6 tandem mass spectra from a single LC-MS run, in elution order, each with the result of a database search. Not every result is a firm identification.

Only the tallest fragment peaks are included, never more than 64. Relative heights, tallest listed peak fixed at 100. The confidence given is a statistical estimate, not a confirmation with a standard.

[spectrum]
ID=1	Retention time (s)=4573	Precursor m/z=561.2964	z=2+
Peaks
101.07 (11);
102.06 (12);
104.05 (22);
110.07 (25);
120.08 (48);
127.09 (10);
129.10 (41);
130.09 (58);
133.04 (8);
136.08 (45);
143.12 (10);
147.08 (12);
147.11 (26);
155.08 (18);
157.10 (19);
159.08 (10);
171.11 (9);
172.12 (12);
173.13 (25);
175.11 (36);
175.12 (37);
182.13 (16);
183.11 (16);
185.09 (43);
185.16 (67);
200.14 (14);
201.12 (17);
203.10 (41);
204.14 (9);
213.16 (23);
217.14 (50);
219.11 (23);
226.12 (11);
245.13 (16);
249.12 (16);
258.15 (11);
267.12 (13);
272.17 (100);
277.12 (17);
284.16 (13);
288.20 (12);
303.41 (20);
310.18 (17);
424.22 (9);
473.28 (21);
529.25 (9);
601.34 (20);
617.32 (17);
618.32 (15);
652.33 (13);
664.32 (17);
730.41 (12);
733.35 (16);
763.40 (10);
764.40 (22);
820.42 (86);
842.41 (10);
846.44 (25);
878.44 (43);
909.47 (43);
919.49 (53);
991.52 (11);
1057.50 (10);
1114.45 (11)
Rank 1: TTVGVDGS(-h2o)LYK (leaning) / TTVGVD(-h2o)GSLYK (doubtful)
Positional isomers that this scan does not fully resolve.
Labelled peaks (first sequence): 129.10 (y1-H2O+); 130.09 (y1-NH3+); 136.08 (imm Y); 147.11 (y1+); 175.11 (a2+); 185.09 (b2-H2O+); 203.10 (b2+); 258.15 (int. TVG); 284.16 (b3-H2O+); 310.18 (y2+); 763.40 (y7+); 820.42 (y8+); 919.49 (y9+)

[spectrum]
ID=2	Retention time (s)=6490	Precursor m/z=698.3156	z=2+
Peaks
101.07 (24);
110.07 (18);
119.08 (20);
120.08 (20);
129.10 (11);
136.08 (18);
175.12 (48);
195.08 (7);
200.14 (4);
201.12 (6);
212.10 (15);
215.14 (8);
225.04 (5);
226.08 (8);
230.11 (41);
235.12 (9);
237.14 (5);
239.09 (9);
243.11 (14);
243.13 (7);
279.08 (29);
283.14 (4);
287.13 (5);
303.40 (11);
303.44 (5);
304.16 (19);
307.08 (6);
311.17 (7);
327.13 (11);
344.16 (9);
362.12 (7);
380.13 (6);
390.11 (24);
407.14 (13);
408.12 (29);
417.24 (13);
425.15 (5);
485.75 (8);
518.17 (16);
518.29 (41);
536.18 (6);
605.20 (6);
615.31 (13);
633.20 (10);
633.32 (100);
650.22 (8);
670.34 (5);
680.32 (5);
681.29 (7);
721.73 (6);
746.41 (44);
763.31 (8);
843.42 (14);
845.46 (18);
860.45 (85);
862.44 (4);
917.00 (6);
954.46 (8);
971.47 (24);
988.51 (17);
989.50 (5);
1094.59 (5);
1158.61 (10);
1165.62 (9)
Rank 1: C(pyrocam)YTQNIDTLER (leaning)
Labelled peaks: 101.07 (imm Q); 136.08 (imm Y); 175.12 (y1+); 212.10 (int. TQ-H2O); 215.14 (int. TL); 230.11 (int. TQ); 243.11 (int. QN); 243.13 (int. LE); 279.08 (a2+); 287.13 (y2-NH3+); 304.16 (y2+); 307.08 (b2+); 344.16 (int. TQN); 380.13 (a3+); 390.11 (b3-H2O+); 408.12 (b3+); 417.24 (y3+); 485.75 (y8-H2O++); 518.17 (b4-H2O+); 518.29 (y4+); 536.18 (b4+); 615.31 (y5-H2O+); 633.20 (b5-NH3+); 633.32 (y5+); 650.22 (b5+); 746.41 (y6+); 763.31 (b6+); 843.42 (y7-NH3+); 860.45 (y7+); 971.47 (y8-NH3+); 988.51 (y8+)

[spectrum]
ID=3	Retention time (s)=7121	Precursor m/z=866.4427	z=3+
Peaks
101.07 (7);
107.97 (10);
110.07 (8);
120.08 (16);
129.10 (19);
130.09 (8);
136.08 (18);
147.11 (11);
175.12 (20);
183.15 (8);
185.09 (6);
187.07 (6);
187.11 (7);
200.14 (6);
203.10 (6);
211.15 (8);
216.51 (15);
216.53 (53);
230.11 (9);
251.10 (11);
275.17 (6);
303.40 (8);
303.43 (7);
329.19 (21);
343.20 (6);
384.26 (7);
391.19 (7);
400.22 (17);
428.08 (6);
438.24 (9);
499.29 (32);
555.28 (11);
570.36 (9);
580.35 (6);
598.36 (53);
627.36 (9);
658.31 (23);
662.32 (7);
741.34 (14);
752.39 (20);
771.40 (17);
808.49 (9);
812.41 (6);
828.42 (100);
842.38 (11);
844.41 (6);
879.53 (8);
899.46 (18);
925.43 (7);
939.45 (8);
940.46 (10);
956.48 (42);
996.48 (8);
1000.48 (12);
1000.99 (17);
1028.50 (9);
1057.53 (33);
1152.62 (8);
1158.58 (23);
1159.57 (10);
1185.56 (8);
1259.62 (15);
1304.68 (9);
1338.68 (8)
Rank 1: VDKGVVPLAGTDGETTTQGLD(-h2o)GLSER (fairly confident)
Chemical formula: C109H181N31O42
Labelled peaks: 101.07 (imm Q); 175.12 (y1+); 183.15 (int. PL-CO); 185.09 (int. TT-H2O); 187.07 (int. GE); 187.11 (a2+); 203.10 (int. TT); 211.15 (int. PL); 230.11 (int. TQ); 343.20 (b3+); 384.26 (int. KGVV); 391.19 (y3+); 400.22 (b4+); 499.29 (b5+); 555.28 (int. PLAGTD); 570.36 (a6+); 580.35 (b6-H2O+); 598.36 (b6+); 658.31 (y6+); 771.40 (y7+); 808.49 (b8+); 812.41 (b17-H2O++); 828.42 (y8+); 879.53 (b9+); 939.45 (y9-NH3+); 956.48 (y9+); 1000.48 (y20++); 1000.99 (y20++ isotope); 1057.53 (y10+); 1152.62 (b12+); 1158.58 (y11+); 1259.62 (y12+); 1338.68 (b14+)

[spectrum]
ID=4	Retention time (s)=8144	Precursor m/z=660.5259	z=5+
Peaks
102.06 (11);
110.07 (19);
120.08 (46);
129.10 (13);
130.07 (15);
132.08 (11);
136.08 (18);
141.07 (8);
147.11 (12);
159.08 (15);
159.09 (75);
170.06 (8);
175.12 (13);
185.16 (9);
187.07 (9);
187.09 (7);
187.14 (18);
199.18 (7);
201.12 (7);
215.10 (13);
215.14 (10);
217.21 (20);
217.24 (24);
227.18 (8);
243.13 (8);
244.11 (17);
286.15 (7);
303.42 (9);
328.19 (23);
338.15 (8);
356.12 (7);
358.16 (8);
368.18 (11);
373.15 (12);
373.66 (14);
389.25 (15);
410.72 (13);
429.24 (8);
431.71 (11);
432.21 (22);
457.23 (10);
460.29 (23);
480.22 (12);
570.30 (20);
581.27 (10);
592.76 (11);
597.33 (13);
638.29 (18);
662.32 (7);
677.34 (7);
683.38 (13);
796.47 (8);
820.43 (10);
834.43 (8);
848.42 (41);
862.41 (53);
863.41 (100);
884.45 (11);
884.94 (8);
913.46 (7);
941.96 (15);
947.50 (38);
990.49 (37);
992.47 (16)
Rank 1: VDHQTGPIVWGEPGTN(-nh3)GQHAFYQLIHQGTK (doubtful) / VDHQTGPIVWGEPGTNGQ(-nh3)HAFYQLIHQGTK (doubtful) / VDHQTGPIVWGEPGTNGQHAFYQ(-nh3)LIHQGTK (doubtful)
Positional isomers that this scan does not fully resolve.
Labelled peaks (first sequence): 102.06 (imm E); 110.07 (imm H); 120.08 (imm F); 129.10 (y1-H2O+); 136.08 (imm Y); 147.11 (y1+); 159.09 (imm W); 215.10 (b2+); 368.18 (b7++); 373.15 (int. WGE); 480.22 (b4+); 570.30 (y5+); 581.27 (b5+); 638.29 (b6+); 683.38 (y6+); 796.47 (y7+); 848.42 (b8+); 913.46 (y16++); 941.96 (y17++); 947.50 (b9+); 990.49 (y18++)

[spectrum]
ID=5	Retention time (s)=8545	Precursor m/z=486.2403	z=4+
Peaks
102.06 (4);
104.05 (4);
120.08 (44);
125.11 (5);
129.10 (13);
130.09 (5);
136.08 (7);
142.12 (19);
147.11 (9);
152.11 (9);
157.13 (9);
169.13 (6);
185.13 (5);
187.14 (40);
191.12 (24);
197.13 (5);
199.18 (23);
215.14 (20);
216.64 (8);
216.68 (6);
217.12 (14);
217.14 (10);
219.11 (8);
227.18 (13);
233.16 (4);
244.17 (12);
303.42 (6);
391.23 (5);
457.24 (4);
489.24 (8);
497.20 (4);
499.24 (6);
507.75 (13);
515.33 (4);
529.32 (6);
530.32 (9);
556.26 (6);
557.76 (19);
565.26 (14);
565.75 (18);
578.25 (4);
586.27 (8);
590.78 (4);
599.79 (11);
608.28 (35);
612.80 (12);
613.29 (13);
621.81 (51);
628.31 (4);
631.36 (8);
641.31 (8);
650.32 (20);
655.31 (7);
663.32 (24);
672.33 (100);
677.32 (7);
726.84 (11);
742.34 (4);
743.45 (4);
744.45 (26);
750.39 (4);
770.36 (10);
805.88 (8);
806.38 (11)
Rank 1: AFLASPEYVNLPINGNGK with a calcium ion in place of two protons (+37.947 Da) (unlocalised) (tentative)
Labelled peaks: 120.08 (imm F); 129.10 (y1-H2O+); 130.09 (y1-NH3+); 136.08 (imm Y); 147.11 (y1+); 191.12 (a2+); 219.11 (b2+); 489.24 (y5+); 726.84 (y13++); 770.36 (y14++); 805.88 (y15++); 806.38 (y15++ isotope)

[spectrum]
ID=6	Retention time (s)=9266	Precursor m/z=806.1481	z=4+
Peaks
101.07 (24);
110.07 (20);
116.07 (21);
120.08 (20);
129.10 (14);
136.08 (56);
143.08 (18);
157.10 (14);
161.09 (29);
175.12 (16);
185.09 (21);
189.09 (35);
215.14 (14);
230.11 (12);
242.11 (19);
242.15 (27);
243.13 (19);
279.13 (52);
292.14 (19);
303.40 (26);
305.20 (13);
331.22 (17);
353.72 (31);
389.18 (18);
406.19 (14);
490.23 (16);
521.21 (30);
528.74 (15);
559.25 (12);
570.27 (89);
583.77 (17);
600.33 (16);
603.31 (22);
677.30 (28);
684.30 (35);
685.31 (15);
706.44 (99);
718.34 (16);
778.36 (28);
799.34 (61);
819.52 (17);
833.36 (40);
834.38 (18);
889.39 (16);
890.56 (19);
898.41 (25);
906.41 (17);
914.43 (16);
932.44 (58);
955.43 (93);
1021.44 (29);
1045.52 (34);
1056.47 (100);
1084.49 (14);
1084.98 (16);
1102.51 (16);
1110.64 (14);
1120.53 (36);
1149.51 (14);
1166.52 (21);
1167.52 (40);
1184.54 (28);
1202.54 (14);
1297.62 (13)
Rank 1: TTGIVMDSGDGVTHTVPIYEGYALPHAILR with a potassium ion in place of a proton (+37.956 Da); the site is not settled (tentative)
Labelled peaks: 110.07 (imm H); 136.08 (imm Y); 175.12 (y1+); 185.09 (b2-H2O+); 242.11 (b3-H2O+); 305.20 (y5++); 353.72 (y6++); 603.31 (b6+); 706.44 (y6+); 718.34 (b7+); 819.52 (y7+); 890.56 (y8+); 1056.47 (b20++); 1084.98 (b21++); 1110.64 (y10+); 1166.52 (b22++)

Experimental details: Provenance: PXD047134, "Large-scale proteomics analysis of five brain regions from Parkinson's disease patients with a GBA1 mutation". Sampled organism(s): Homo sapiens. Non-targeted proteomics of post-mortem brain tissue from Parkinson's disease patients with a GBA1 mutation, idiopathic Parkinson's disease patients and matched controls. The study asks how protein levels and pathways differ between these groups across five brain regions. Tissue lysed in 5% SDS, S-Trap digestion with trypsin, nanoUPLC C18 (T3 HSS) 150 min gradient, Q Exactive HFX, data-dependent acquisition Top20. Sample conditions: material: brain tissue; clinical group: idiopathic Parkinson's disease. The protein sample was treated with trypsin for digestion. Fragment ions were generated by HCD.